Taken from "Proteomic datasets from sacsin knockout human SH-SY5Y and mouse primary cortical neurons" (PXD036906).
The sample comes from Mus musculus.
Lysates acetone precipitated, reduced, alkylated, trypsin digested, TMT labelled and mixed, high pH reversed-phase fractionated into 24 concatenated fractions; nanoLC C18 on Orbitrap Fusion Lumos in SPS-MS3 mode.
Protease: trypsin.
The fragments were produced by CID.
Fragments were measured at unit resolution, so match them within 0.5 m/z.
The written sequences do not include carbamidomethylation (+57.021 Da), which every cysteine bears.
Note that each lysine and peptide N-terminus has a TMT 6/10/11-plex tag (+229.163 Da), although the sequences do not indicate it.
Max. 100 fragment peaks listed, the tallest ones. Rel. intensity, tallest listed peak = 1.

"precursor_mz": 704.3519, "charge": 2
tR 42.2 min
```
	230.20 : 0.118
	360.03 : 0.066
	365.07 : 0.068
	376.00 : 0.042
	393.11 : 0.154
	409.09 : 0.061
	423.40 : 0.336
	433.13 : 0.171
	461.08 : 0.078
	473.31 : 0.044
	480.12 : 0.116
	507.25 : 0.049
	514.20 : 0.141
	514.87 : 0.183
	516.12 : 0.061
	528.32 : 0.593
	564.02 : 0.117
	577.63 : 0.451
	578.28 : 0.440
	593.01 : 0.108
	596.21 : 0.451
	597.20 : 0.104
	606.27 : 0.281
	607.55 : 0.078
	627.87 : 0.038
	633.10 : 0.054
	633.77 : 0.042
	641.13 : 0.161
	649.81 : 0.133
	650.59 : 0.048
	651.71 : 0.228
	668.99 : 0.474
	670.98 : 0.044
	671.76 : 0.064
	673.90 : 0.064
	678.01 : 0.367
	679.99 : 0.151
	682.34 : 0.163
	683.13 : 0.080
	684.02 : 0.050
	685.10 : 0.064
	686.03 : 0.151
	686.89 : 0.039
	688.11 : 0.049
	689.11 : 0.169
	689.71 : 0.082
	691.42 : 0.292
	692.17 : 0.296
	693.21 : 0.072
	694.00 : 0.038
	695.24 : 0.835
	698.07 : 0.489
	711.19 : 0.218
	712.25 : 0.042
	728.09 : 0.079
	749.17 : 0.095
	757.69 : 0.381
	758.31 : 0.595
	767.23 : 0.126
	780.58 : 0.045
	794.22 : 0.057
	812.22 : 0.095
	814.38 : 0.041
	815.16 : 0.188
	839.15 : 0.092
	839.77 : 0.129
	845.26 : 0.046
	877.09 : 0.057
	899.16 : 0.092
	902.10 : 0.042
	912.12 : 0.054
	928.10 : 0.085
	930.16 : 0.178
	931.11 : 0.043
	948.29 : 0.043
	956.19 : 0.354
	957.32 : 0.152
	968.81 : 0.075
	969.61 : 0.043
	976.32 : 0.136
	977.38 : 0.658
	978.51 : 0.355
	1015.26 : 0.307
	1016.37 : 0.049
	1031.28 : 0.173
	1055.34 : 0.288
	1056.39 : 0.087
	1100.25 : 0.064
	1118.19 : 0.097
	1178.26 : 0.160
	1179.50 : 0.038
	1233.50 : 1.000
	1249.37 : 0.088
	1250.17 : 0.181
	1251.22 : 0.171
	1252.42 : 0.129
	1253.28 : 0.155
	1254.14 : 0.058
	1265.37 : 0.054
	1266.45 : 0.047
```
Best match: YSLSSYTSDR
Estimated probability: 0.99
Next best: none
Mods: only the fixed ones
Molecular formula: C58[13C]4H95N14[15N]O22
Cleavages seen: 8 of 9
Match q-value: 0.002
Species: Mus musculus
Measured neutral mass: 1406.689 Da
Order not fixed by the main ion series: S8-D9
Labelled peaks:
641.13 y5
728.09 y6
815.16 y7
928.10 y8
1015.26 y9
393.11 b1
480.12 b2
593.01 b3
679.99 b4
767.23 b5
930.16 b6
1031.28 b7
1233.50 b9
360.03 y3-NH3
461.08 y4-NH3
711.19 y6-NH3
749.17 b5-H2O
1100.25 b8-H2O
365.07 a1
695.24 parent-H2O^2
712.25 y6-NH3+i
931.11 b6+i
1016.37 y9+i